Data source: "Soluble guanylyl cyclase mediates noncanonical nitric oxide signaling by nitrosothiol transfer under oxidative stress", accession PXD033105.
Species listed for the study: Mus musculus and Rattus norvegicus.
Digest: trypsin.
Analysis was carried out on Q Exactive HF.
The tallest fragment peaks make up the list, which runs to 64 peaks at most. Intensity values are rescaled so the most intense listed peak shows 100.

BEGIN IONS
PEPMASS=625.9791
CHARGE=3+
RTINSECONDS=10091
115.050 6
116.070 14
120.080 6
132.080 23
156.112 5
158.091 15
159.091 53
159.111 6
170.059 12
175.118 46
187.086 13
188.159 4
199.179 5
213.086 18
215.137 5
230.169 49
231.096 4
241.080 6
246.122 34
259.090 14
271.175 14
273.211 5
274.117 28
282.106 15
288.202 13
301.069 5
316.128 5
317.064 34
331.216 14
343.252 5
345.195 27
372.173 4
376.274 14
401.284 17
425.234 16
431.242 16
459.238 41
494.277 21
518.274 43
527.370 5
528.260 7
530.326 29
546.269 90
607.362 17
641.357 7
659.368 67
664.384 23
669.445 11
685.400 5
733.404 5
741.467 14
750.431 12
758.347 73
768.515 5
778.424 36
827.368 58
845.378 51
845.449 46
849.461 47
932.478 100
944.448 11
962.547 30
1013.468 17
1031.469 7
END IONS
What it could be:
#1 [+229.1629]-DNSPDSVSWEELLR | near certain
Modified residues: a TMT 6/10/11-plex tag on the N-terminus
Elemental formula: C78[13C]4H127N20[15N]O29
Calculated mass: 1874.9213 Da
Error: -3.1 ppm
Cleavages seen: 12 of 13
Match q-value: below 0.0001
Protein match: Pre-B-cell leukemia transcription factor-interacting protein 1 (Pbxip1, A2VD12)
Position in protein: 557-570
Species: Rattus norvegicus
Order taken from the database: P4-D5
Fragment matches:
175.118  y1
288.202  y2
401.284  y3
530.326  y4
659.368  y5
845.449  y6
932.478  y7
345.195  b1
459.238  b2
546.269  b3
758.347  b5
845.378  b6
944.448  b7
1031.469  b8
158.091  y1-NH3
271.175  y2-NH3
641.357  y5-H2O
528.260  b3-H2O
827.368  b6-H2O
1013.468  b8-H2O
431.242  a2
518.274  a3
213.086  int. PD
231.096  int. EE-CO
241.080  int. EE-H2O
246.122  int. SW-CO
259.090  int. EE
274.117  int. SW
316.128  int. WE
372.173  int. EEL
159.091  Imm-W
230.169  tag ion